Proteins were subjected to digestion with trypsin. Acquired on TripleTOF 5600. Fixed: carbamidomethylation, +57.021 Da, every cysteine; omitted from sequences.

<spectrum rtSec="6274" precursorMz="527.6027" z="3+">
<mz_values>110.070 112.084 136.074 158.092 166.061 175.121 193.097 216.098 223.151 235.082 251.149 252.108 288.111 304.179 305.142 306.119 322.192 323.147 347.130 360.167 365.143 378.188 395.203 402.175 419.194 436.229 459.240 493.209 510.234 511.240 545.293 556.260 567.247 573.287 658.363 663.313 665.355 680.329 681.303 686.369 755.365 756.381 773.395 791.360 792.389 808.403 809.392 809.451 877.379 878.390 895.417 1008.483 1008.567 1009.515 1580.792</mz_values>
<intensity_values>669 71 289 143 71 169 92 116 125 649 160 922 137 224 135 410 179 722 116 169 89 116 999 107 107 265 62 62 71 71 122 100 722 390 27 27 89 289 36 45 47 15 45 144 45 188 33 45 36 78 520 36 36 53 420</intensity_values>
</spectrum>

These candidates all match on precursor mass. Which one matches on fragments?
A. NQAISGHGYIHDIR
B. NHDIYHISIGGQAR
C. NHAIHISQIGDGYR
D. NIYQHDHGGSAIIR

Final answer: C, NHAIHISQIGDGYR. Tally of matched b and y ions: 1 for A, 3 for B, 14 for C and 1 for D.

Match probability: 0.99
Marked peaks: imm H = 110.070, imm Y = 136.074, y(1)-NH3 = 158.092, y(1) = 175.121, int. SQ = 216.098, b(2)-NH3 = 235.082, int. IH = 251.149, b(2) = 252.108, b(3)-H2O = 305.142, b(3)-NH3 = 306.119, b(3) = 323.147, y(3) = 395.203, b(4) = 436.229, y(4)-NH3 = 493.209, y(4) = 510.234, a(5) = 545.293, b(5)-NH3 = 556.260, y(5) = 567.247, b(5) = 573.287, y(6)-NH3 = 663.313, y(12)++ = 665.355, y(6) = 680.329, b(6) = 686.369, b(7)-NH3 = 756.381, b(7) = 773.395, y(7)-NH3 = 791.360, y(7) = 808.403, y(8)-NH3 = 878.390, y(8) = 895.417, parent = 1580.792